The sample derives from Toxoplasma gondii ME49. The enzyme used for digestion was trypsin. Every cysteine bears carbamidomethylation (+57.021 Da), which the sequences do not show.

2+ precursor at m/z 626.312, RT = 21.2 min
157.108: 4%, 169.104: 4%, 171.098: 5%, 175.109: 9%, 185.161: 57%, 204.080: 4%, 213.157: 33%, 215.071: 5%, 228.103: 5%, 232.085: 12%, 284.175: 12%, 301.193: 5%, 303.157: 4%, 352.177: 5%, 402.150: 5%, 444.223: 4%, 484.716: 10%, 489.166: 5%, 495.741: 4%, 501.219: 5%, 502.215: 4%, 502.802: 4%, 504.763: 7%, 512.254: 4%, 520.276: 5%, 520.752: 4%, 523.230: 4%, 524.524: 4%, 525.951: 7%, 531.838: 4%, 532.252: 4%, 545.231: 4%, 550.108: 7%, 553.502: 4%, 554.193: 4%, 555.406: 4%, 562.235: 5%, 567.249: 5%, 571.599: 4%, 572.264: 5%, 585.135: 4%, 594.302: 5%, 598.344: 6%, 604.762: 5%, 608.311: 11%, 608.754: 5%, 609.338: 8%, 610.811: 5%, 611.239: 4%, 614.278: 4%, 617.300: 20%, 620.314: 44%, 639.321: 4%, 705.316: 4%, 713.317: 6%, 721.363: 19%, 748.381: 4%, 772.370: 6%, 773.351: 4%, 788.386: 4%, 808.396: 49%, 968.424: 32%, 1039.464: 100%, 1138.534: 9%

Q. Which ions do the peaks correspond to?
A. 620.314: y5; 721.363: y6 +T; 808.396: y7 +S; 968.424: y8 +C; 484.716: y8++; 1039.464: y9 +A; 1138.534: y10 +V; 213.157: b2 +IV; 444.223: b4 +AC; 157.108: y1-H2O; 352.177: y6-H2O++; 185.161: a2; 617.300: parent-H2O++

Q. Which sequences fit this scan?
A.
1. IVACSTPYNAR (0.99)